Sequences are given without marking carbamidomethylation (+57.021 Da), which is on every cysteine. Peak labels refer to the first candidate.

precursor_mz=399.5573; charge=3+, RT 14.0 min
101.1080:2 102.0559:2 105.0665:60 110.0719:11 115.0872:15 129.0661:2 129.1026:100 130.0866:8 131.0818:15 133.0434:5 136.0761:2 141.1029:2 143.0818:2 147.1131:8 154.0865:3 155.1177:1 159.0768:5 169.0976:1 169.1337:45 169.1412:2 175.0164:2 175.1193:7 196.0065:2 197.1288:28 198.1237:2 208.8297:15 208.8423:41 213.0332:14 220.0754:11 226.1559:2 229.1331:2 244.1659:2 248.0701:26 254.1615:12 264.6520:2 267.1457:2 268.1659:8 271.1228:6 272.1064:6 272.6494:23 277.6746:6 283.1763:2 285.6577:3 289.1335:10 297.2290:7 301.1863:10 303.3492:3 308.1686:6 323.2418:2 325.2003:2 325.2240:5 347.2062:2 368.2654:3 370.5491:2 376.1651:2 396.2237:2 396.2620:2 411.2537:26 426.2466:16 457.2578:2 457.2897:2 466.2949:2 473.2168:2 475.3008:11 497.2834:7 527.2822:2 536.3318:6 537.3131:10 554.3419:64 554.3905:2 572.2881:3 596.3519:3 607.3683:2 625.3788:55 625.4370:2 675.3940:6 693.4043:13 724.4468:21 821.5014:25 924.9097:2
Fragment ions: {"imm(K)": 101.1080, "y1-H2O": 129.1026, "y1-NH3": 130.0866, "imm(C(cam))": 133.0434, "y1": 147.1131, "a2": 220.0754, "b2": 248.0701, "internal PVA": 268.1659, "y5 2+": 277.6746, "y3-H2O": 283.1763, "y3": 301.1863, "internal APR": 325.2003, "internal KPV": 325.2240, "y10 3+": 370.5491, "b3": 376.1651, "internal KPVA": 396.2620, "y8 2+": 411.2537, "y4": 457.2897, "b4": 473.2168, "y9 2+": 475.3008, "y5-NH3": 537.3131, "y5": 554.3419, "b5": 572.2881, "y6": 625.3788, "y7": 724.4468, "y8": 821.5014}
Plausible peptides:
1. SCKPVAPRPGK (99%)
Chemical formula: C51H89N17O14S | Calculated mass: 1195.6496 Da | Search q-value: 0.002 | Measured neutral mass: 1195.650 Da

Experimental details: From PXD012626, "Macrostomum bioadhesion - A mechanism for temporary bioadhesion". Sample: Macrostomum lignano. The protease here was trypsin. The spectra come from Q Exactive, and fragmentation was by HCD.